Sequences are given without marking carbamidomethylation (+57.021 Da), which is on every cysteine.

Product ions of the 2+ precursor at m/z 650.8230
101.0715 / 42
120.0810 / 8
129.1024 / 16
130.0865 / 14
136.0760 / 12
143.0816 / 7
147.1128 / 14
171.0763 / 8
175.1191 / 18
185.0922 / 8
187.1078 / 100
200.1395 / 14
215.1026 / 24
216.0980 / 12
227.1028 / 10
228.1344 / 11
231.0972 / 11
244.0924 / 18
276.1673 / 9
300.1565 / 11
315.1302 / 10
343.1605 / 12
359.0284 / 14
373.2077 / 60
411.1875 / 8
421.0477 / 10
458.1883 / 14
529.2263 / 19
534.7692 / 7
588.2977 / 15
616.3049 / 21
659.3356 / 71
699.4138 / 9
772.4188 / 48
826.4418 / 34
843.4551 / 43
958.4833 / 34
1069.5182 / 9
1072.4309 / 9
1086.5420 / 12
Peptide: DVQDAIAQSPEK
Assignment confidence: almost certain, 99%
Monoisotopic mass: 1299.6307 Da; Explained intensity: 78%; Backbone bonds with an ion: 8 of 11; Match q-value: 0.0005; Protein match: SAFB-like transcription modulator (Sltm, Q8CH25); Position in protein: 281-292; Taxon: Mus musculus; Measured neutral mass: 1299.631 Da; Residues the ladder does not order: D1-V2, Q8-S9, P10-E11
Assigned peaks: 101.0715 = imm(Q), 129.1024 = y1-H2O, 130.0865 = y1-NH3, 147.1128 = y1, 185.0922 = SP internal, 187.1078 = a2, 200.1395 = VQ-CO internal, 215.1026 = b2, 216.0980 = QS internal, 227.1028 = PE internal, 228.1344 = VQ internal, 244.0924 = QD internal, 300.1565 = DAI internal, 315.1302 = QDA internal, 343.1605 = b3, 373.2077 = y3, 458.1883 = b4, 529.2263 = b5, 534.7692 = y10-H2O++, 588.2977 = y5, 659.3356 = y6, 772.4188 = y7, 843.4551 = y8, 958.4833 = y9, 1069.5182 = y10-NH3, 1086.5420 = y10

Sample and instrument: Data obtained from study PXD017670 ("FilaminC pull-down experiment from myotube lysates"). Species listed for the study: Homo sapiens and Mus musculus. Pull-down study testing whether FILIP1 and other myotube proteins bind differently to two filamin C (FLNc) fragments. His-tagged FLNc domains 1-3 and domains 18-21 on Ni-NTA beads were used as bait in lysates of differentiated mouse C2 myotubes, with empty beads as control; one gel band per lane was analysed. Sample conditions: strain: C2 myotubes; material: myotube lysate pull-down eluate (gel band). The protease used was trypsin. Data were collected on Q Exactive. Charge deconvolution was applied to those fragments whose charge was readable.